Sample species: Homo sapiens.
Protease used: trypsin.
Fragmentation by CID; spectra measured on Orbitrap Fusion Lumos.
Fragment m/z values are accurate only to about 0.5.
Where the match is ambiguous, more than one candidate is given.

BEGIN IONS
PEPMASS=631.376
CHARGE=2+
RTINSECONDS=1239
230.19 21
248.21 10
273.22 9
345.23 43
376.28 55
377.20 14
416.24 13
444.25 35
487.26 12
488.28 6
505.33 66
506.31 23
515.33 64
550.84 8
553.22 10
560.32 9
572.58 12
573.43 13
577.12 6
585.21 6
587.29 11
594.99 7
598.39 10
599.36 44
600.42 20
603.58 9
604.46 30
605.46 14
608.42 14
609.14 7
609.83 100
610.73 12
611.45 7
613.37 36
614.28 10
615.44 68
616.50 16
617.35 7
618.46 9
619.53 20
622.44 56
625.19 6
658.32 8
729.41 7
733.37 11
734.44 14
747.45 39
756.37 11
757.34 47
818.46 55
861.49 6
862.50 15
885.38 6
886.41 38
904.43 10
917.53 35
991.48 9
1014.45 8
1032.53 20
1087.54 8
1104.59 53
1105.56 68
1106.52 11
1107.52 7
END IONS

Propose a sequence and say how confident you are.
{"[TMT6plex]-DVAIEEK[TMT6plex]": 0.95}

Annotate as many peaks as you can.
376.28: y1; 505.33: y2; 747.45: y4; 818.46: y5; 917.53: y6; 345.23: b1; 444.25: b2; 515.33: b3; 757.34: b5; 886.41: b6; 611.45: b4-NH3; 416.24: a2; 487.26: a3 or y2-H2O; 622.44: precursor-H2O²⁺; 377.20: y1 isotope; 506.31: y2 isotope

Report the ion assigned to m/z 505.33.
What appears at m/z 505.33 is y2, namely the last 2 residues (EK), charge 1+.

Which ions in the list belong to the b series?
b1, b2, b3, b5 and b6.